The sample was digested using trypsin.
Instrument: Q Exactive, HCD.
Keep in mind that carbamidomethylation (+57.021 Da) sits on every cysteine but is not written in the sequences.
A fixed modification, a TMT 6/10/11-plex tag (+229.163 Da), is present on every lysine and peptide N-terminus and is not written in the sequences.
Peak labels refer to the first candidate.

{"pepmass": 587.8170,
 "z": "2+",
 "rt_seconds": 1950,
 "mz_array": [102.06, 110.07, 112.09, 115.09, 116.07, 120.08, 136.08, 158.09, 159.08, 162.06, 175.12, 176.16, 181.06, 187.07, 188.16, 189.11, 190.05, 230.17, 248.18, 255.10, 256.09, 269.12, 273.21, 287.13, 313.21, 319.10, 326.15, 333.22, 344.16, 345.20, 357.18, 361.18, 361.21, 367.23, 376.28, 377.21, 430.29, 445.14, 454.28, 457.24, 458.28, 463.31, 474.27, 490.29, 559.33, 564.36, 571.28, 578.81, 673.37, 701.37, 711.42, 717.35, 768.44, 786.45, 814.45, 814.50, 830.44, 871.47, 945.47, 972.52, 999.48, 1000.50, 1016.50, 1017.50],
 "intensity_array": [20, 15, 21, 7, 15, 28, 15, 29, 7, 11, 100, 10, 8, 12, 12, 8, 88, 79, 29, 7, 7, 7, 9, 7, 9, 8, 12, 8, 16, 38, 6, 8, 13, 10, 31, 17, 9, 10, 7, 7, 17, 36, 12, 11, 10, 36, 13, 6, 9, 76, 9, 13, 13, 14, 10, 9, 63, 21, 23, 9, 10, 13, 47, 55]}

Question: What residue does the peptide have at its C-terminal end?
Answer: Arginine, symbol R.

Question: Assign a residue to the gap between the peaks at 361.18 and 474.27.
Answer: The match is leucine or isoleucine (L/I): gap 113.09, residue mass 113.08.

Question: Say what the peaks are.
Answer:
102.06  imm(E)
112.09  imm(R-NH3)
158.09  y1-NH3
175.12  y1
230.17  intact tag
287.13  y2-NH3
344.16  y3-NH3
345.20  b1
357.18  internal LEN
361.18  y3
430.29  a2
457.24  y4-NH3
458.28  b2
474.27  y4
559.33  a3
571.28  y5-NH3
578.81  precursor-H2O 2+
673.37  a4
701.37  b4
717.35  y6
786.45  a5
814.45  b5
830.44  y7
871.47  b6

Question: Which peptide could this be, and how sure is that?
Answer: {"DLENLGER": "almost certain, 99%"}

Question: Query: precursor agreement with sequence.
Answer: Using the theoretical m/z of 587.8169, one obtains an error of +0.2 ppm.

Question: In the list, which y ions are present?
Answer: y1, y3, y4, y6 and y7.

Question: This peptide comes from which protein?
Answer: Small ribosomal subunit protein bS6m (MRPS6, P82932), residues 38 to 45.

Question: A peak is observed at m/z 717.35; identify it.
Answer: That's y6 at m/z 717.35, in other words the last 6 residues (ENLGER), charge 1+.